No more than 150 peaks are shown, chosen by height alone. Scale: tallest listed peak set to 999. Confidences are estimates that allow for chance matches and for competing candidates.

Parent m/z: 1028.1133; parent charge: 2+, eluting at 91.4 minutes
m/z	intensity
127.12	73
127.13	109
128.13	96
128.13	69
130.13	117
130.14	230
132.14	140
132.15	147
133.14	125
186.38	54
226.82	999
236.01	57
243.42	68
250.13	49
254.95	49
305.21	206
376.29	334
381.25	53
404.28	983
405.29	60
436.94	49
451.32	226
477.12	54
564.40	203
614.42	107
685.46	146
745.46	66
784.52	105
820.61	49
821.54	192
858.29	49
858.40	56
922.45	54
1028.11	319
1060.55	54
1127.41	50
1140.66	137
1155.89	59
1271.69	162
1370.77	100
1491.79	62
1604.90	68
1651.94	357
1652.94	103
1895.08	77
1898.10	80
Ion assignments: y1 (451.32) | y2 (564.40) | y5 (821.54) | y8 (1140.66) | y9 (1271.69) | y10 (1370.77) | y13 (1651.94) | b1 (404.28) | b3 (614.42) | b4 (685.46) | b5 (784.52) | b13 (1604.90) | a1 (376.29) | precursor^2+ (1028.11) | int(PLAV) (381.25) | tag ion (305.21) | reporter ion (127.12) | reporter ion (127.13) | reporter ion (128.13) | reporter ion (128.13) | reporter ion (130.13) | reporter ion (130.14) | reporter ion (132.14) | reporter ion (132.15) | reporter ion (133.14) | b1 isotope (405.29) | y13 isotope (1652.94)
Proposed sequence: [TMTpro]-VPLAVMGFDSGILK[TMTpro] [99%]
Modifications: a TMTpro tag on the N-terminus and a TMTpro tag on K14; Chemical formula: C83[13C]14H161N17[15N]4O24S; Theoretical neutral mass: 2054.2095 Da; Matched intensity: 71%; Backbone bonds with an ion: 8 of 13; Organism: Bdellovibrio bacteriovorus

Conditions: The sample was prepared from Bdellovibrio bacteriovorus HD100. Sample conditions: strain: HD100 and K-12 MG1655; material: cell pellet; genotype: wild type; medium: Ca/HEPES buffer. Peptides were generated by digestion with trypsin. What were the spectra measured on? Orbitrap Fusion Lumos.